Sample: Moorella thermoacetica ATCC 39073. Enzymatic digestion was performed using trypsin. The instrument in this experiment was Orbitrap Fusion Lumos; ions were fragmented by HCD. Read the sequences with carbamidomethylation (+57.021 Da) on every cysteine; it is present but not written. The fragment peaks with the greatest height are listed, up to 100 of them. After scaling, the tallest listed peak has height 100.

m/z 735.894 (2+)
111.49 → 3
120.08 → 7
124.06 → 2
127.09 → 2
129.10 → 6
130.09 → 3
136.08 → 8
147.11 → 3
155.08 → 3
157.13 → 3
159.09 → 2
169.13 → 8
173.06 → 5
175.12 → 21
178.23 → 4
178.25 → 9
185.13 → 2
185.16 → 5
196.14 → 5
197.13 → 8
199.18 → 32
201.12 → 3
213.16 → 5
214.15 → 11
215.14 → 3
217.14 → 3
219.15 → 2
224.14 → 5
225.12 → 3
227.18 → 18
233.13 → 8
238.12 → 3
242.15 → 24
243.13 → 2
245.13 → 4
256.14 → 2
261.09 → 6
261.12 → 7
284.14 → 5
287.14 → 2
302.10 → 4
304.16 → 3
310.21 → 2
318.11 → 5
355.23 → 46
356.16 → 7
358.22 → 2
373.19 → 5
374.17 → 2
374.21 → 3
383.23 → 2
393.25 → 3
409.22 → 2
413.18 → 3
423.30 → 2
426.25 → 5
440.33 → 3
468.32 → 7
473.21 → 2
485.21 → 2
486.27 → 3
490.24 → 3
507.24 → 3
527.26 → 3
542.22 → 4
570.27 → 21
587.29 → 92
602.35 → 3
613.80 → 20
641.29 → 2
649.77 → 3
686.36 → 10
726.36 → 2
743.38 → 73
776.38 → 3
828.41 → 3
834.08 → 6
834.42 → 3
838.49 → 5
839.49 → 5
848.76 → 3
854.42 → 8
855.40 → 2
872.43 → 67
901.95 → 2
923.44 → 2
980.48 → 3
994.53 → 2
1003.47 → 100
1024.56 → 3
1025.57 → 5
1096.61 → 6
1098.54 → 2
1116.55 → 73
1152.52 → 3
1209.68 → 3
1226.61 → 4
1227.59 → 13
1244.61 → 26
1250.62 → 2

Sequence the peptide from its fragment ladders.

A precursor at m/z 735.894 with charge 2+ means a neutral mass of 1469.773 Da.

Series: y; read from: C-terminus; start: water plus a proton (19.018):
y1 175.12: +156.10 = R
y2 304.16: +129.04 = E
y3 490.24: +186.08 = W
y4 587.29: +97.05 = P
y5 686.36: +99.07 = V
y6 743.38: +57.02 = G
y7 872.43: +129.05 = E
y8 1003.47: +131.04 = M
y9 1116.55: +113.08 = L/I
y10 1244.61: +128.06 = Q
How far from the last y ion to MH+? 226.17 = a gap consistent with L/I + L/I

b ladder as read from the N-terminus, with a proton (1.007) as the base:
b2 227.18: +226.17 = a gap consistent with L/I + L/I
b3 355.23: +128.05 = Q
b4 468.32: +113.09 = L/I

Putting the steps together: (226.17 Da)QLMEGVPWER. This is not a full sequence. Any L could be I.

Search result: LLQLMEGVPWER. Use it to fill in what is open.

226.17 = LL (calculated 226.168)
Total: 1469.770 Da calculated, 1469.773 Da from the precursor.

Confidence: almost certain
Fragment ions: immonium W 159.09, VP-28 internal 169.13, y1 175.12, VP internal 197.13, a2 199.18, LQ-28 internal 214.15, LM-28 internal 217.14, b2 227.18, LQ internal 242.15, LM internal 245.13, PW-28 internal 256.14, ME internal 261.09, PW internal 284.14, y2-17 287.14, y2 304.16, MEG internal 318.11, b3 355.23, QLM internal 373.19, PWE internal 413.18, a4 440.33, b4 468.32, y3-17 473.21, LQLM internal 486.27, y3 490.24, y4-17 570.27, y4 587.29, y10-18^2+ 613.80, y5 686.36, y6-17 726.36, y6 743.38, y7-18 854.42, y7-17 855.40, y7 872.43, y8 1003.47, y9-18 1098.54, y9 1116.55, y10-18 1226.61, y10-17 1227.59, y10 1244.61